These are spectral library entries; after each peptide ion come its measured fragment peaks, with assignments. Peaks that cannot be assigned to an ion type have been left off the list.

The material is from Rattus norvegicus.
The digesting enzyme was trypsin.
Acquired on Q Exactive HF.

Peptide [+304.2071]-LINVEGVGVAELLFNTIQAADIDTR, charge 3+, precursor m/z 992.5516
120.081/7(Imm-F) 157.097/4(int(GV)) 175.119/8(y1)
201.087/7(int(AE)) 216.099/3(int(NT)) 228.135/4(int(IN))
243.135/2(int(EL)) 276.167/44(y2) 357.177/7(int(GVAE))
391.194/8(y3) 418.298/6(b1) 504.278/14(y4)
531.382/8(b2) 619.304/9(y5) 645.426/25(b3)
690.343/8(y6) 716.500/2(a4) 744.495/31(b4)
761.379/18(y7) 871.424/4(y8-H2O) 873.537/37(b5)
889.437/19(y8) 930.558/72(b6) 1002.521/19(y9)
1011.614/6(b7-H2O) 1029.627/57(b7) 1086.648/100(b8)
1103.569/13(y10) 1185.717/42(b9) 1217.613/31(y11)
1256.757/24(b10) 1346.675/2(y12-H2O) 1347.662/13(y12-NH3)
1364.681/36(y12) 1367.790/5(b11-H2O) 1385.796/17(b11)
1460.750/5(y13-NH3) 1477.765/16(y13) 1590.849/3(y14)
Estimated probability: 0.99